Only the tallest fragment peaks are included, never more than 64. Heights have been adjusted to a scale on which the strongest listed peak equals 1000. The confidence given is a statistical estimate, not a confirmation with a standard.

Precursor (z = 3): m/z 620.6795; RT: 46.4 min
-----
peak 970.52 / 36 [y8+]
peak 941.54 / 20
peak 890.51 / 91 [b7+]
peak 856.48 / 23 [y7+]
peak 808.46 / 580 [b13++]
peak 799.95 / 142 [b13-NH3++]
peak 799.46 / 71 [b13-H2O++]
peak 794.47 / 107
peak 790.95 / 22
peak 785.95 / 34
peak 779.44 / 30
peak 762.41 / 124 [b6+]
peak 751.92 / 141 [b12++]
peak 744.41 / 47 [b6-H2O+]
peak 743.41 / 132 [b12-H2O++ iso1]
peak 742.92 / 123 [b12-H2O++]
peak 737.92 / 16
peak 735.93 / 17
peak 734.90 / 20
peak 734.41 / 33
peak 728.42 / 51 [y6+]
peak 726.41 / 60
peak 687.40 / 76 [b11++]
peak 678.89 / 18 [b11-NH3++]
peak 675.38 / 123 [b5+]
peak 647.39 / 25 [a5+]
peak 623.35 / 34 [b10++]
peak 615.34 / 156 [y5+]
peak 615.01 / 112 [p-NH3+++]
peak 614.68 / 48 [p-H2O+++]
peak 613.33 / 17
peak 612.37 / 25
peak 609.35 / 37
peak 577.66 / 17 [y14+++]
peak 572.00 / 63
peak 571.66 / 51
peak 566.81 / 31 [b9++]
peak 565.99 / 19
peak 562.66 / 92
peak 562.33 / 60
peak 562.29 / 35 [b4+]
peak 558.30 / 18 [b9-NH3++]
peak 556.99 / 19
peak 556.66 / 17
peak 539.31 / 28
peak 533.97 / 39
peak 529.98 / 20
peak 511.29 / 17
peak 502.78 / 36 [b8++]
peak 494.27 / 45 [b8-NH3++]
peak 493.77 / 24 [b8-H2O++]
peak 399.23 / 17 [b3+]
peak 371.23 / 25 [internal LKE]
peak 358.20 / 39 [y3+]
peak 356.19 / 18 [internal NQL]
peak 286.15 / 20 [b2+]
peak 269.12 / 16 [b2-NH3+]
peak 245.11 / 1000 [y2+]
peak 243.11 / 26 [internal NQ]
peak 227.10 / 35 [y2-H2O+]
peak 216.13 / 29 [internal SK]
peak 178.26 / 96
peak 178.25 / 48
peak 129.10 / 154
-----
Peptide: ERLYLSKNQLKELPE
Est. probability: 99%
Molecular formula: C83H138N22O26
Explained intensity: 75%
Bond coverage: 13 of 14
From protein: Decorin (DCN, P07585)
Protein positions: 132-146

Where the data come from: Taxonomy: Homo sapiens. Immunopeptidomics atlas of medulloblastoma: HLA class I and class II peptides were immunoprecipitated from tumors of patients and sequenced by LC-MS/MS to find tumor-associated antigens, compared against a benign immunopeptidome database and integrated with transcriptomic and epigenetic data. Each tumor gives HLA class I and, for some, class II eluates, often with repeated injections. Sample details: material: brain tumor tissue; clinical group: medulloblastoma; extract: HLA class II immunoprecipitation (Tü39 and L243). There was no protease digestion in this experiment. Fragment spectra were generated by HCD and measured on Orbitrap Fusion Lumos.